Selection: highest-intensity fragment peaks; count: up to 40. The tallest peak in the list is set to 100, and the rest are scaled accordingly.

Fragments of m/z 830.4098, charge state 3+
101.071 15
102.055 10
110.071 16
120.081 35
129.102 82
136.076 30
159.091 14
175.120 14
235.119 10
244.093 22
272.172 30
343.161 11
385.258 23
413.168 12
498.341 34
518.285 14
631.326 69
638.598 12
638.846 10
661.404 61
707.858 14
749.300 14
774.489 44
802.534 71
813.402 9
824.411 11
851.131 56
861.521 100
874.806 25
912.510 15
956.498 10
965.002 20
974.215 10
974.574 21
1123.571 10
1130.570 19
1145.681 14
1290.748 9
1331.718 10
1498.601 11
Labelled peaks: [(175.120, "y1 +R"), (272.172, "y2 +P"), (385.258, "y3 +L"), (498.341, "y4 +L"), (661.404, "y5 +Y"), (774.489, "y6 +L"), (861.521, "y7 +S"), (965.002, "y17^2"), (1123.571, "y20^2 +VSM"), (244.093, "b2 +QD"), (343.161, "b3 +V"), (413.168, "b4-17"), (1498.601, "b14-17"), (101.071, "a1"), (824.411, "precursor-18^3"), (235.119, "internal PH"), (102.055, "imm E"), (110.071, "imm H"), (120.081, "imm F"), (136.076, "imm Y")]
Match: QDVSMPHFTDGEGNLSLYLLPR, probability 0.99
Modified residues: none
Calculated mass: 2488.2057 Da
Mass error: +0.8 ppm
Bond coverage: 10 of 21
Protein match: 1,4-alpha-glucan branching enzyme (Amuc_1751, B2UML3)
Position in protein: 636-657
Species: Akkermansia muciniphila
Residues the ladder does not order: Q1-D2, S4-M5, P6-L15

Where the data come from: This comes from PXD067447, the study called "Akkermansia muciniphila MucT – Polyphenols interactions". Derived from Akkermansia muciniphila ATCC BAA-835. Conditions of this sample: strain: MucT (ATCC BAA-835); material: cells; medium: basal medium; treatment: vehicle control; time: 21 h. Proteins were digested with trypsin. Spectra were acquired by HCD fragmentation; the instrument was Orbitrap Exploris 480.